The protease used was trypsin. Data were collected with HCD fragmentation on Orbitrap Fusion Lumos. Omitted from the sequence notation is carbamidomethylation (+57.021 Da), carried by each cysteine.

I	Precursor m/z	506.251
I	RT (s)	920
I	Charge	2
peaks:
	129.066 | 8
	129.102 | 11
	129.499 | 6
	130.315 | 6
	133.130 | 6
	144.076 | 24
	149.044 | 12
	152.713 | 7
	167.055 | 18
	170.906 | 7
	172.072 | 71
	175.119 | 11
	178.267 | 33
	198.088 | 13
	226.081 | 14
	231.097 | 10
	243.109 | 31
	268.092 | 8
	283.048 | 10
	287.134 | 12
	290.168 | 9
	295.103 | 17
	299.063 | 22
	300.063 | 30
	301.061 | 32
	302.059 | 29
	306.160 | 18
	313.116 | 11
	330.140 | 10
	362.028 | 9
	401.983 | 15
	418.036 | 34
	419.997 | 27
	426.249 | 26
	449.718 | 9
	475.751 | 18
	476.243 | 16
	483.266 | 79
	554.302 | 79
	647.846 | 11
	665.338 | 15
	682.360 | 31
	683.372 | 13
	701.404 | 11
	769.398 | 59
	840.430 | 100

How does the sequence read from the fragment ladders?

Neutral precursor mass: 1010.487 Da, from m/z 506.251 at charge 2+.

y series, C-terminal residue first, counted from water plus a proton (19.018):
y1 175.119: +156.101 = R
y ion 426.249: +251.130 = a gap, left open
y ion 483.266: +57.017 = G
y ion 554.302: +71.036 = A
y ion 682.360: +128.058 = Q
y ion 769.398: +87.038 = S
y ion 840.430: +71.032 = A
Between the last y ion and the whole peptide (MH+): 171.06 = a gap that fits G + N (order open)

With a proton (1.007) as the starting point, the b ladder from the N-terminus reads:
b ion 172.072: +171.065 = a gap that fits G + N (order open)
b ion 243.109: +71.037 = A
b ion 330.140: +87.031 = S

Result: (171.065 Da)ASQAG(251.130 Da)R, incomplete where a mass is shown.

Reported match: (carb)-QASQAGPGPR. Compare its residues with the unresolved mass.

- (carb)-Q: calculated 171.064, observed 171.065
- PGP: calculated 251.127, observed 251.130
Its calculated mass is 1010.489 Da, and the precursor gives 1010.487.

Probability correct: 0.85
Peak annotations: 129.066 -> int(AG) | 144.076 -> a1 | 172.072 -> b1 | 175.119 -> y1 | 226.081 -> b2-NH3 | 243.109 -> b2 | 287.134 -> int(ASQ) | 313.116 -> b3-NH3 | 330.140 -> b3 | 426.249 -> y4 | 483.266 -> y5 | 554.302 -> y6 | 665.338 -> y7-NH3 | 682.360 -> y7 | 769.398 -> y8 | 840.430 -> y9